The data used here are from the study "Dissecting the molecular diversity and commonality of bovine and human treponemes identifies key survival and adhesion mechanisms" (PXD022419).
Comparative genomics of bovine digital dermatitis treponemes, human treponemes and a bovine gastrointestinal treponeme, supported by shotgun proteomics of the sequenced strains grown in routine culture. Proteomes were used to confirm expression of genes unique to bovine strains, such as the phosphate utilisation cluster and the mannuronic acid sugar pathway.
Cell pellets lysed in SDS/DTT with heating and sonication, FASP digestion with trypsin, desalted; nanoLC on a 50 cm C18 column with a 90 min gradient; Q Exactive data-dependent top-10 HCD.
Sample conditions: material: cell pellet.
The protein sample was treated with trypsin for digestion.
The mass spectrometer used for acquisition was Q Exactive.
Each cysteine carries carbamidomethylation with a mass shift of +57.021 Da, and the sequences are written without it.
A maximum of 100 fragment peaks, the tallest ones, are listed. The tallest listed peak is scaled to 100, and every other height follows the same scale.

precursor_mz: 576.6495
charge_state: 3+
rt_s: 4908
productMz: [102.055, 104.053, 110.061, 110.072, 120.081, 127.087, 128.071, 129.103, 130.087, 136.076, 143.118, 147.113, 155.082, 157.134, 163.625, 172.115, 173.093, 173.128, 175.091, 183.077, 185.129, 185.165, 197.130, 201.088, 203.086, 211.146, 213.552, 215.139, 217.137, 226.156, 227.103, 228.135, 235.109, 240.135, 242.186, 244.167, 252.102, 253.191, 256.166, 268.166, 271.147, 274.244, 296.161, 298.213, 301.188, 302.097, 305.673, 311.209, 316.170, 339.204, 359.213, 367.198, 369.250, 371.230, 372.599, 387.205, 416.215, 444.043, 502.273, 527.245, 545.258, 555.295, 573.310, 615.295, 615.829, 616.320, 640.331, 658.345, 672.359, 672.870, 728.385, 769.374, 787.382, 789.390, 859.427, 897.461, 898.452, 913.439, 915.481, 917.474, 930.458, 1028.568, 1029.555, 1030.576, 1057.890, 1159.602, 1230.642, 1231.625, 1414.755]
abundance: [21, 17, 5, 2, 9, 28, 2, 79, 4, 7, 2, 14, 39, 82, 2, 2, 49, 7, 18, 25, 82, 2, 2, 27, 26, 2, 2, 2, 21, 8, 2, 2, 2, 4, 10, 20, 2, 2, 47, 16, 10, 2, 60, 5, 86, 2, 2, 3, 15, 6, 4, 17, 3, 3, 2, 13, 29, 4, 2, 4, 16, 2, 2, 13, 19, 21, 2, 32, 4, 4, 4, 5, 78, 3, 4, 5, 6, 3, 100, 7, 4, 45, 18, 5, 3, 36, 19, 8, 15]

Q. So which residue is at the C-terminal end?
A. That is lysine (K).

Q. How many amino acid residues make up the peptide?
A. Number of residues: 16.

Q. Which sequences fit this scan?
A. EALAIAMIKELEDGPK
How sure: 99%
Lower-ranked matches: none

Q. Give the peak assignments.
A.
| m/z | ion |
|---|---|
| 102.055 | a_1 |
| 104.053 | imm. M |
| 127.087 | int(GP-CO) |
| 129.103 | y_1-H2O |
| 130.087 | y_1-NH3 |
| 147.113 | y_1 |
| 155.082 | int(GP) |
| 157.134 | int(AL-CO) |
| 173.093 | a_2 |
| 175.091 | int(AM-CO) |
| 183.077 | b_2-H2O |
| 185.129 | int(AL) |
| 201.088 | b_2 |
| 203.086 | int(AM) |
| 226.156 | y_2-H2O |
| 242.186 | int(IK) |
| 244.167 | y_2 |
| 256.166 | int(ALA) |
| 296.161 | b_3-H2O |
| 298.213 | int(LAI) |
| 301.188 | y_3 |
| 302.097 | int(EDG) |
| 316.170 | int(IAM) |
| 367.198 | b_4-H2O |
| 369.250 | int(ALAI) |
| 371.230 | int(IKE) |
| 387.205 | int(AIAM) |
| 416.215 | y_4 |
| 502.273 | int(MIKE) |
| 527.245 | y_5-H2O |
| 545.258 | y_5 |
| 615.829 | y_11^2 |
| 640.331 | y_6-H2O |
| 658.345 | y_6 |
| 672.359 | y_12^2 |
| 769.374 | y_7-H2O |
| 787.382 | y_7 |
| 897.461 | y_8-H2O |
| 898.452 | y_8-NH3 |
| 915.481 | y_8 |
| 1028.568 | y_9 |
| 1159.602 | y_10 |
| 1230.642 | y_11 |
| 1414.755 | y_13 |

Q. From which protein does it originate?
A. Ferritin/DPS domain-containing protein (HMPREF9195_00594, A0AA87NTL7, Treponema medium), residues 73 to 88.

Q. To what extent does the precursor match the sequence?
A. The mass error is +5.3 ppm, as the calculated m/z is 576.6465.